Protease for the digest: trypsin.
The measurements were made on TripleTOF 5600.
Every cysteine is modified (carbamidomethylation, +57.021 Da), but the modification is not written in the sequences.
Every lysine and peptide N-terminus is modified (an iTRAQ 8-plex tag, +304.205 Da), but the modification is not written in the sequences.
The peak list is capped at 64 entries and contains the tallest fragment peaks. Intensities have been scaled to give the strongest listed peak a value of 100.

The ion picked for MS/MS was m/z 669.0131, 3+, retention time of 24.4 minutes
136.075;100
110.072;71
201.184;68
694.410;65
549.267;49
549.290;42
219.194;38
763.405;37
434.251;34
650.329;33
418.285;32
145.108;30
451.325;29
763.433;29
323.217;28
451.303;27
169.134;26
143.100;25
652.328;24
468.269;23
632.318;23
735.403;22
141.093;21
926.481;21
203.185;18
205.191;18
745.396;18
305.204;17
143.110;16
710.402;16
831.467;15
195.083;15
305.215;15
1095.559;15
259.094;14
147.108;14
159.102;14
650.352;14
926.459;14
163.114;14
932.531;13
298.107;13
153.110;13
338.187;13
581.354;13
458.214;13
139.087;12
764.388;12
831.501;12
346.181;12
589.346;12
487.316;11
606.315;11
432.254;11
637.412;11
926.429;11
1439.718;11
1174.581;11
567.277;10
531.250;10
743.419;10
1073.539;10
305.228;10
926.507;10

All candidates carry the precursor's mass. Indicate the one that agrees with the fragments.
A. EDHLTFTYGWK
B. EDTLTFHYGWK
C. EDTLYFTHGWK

Best fit: C
In terms of matched b and y ions, the counts are 4 for A, 6 for B and 11 for C.

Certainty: near certain
Identified fragments: y1 (451.325) | y3 (694.410) | y4 (831.467) | y5 (932.531) | b1 (434.251) | b2 (549.290) | b3 (650.329) | b4 (763.405) | b5 (926.481) | b6 (1073.539) | b7 (1174.581) | b3-18 (632.318) | b4-18 (745.396) | imm. H (110.072) | imm. Y (136.075)